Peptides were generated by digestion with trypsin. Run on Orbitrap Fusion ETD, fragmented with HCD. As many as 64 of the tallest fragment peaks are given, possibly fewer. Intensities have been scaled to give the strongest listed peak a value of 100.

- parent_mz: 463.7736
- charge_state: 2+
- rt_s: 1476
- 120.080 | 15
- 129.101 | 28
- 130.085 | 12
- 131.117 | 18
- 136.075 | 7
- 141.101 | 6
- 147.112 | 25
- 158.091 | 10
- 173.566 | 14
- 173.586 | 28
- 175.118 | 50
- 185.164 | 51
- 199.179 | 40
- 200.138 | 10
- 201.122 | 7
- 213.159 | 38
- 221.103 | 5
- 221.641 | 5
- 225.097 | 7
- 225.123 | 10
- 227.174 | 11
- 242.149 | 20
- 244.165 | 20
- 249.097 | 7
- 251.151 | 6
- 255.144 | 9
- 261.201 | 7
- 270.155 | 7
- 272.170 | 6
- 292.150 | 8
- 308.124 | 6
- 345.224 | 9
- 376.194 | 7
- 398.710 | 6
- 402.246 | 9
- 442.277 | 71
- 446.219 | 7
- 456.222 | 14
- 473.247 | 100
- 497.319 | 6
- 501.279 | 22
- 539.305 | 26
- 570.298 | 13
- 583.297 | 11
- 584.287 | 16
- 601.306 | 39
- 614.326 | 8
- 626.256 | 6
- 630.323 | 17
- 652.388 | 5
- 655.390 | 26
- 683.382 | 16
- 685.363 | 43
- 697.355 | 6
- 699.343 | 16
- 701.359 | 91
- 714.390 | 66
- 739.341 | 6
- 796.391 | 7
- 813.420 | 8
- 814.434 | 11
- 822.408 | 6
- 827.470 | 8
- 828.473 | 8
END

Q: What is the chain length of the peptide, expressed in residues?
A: The peptide is 8 residues long.

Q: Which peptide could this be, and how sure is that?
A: VLIQPSNR
Confidence in the match: confident

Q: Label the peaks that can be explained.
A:
m/z 175.118: y1
m/z 376.194: y3
m/z 473.247: y4
m/z 601.306: y5
m/z 714.390: y6
m/z 827.470: y7
m/z 213.159: b2
m/z 158.091: y1-NH3
m/z 456.222: y4-NH3
m/z 583.297: y5-H2O
m/z 584.287: y5-NH3
m/z 292.150: y5-H2O++
m/z 697.355: y6-NH3
m/z 185.164: a2
m/z 828.473: y7 iso1

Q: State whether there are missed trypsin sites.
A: Missed sites: 0.

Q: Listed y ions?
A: y1, y3, y4, y5, y6 and y7.

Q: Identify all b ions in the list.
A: b2.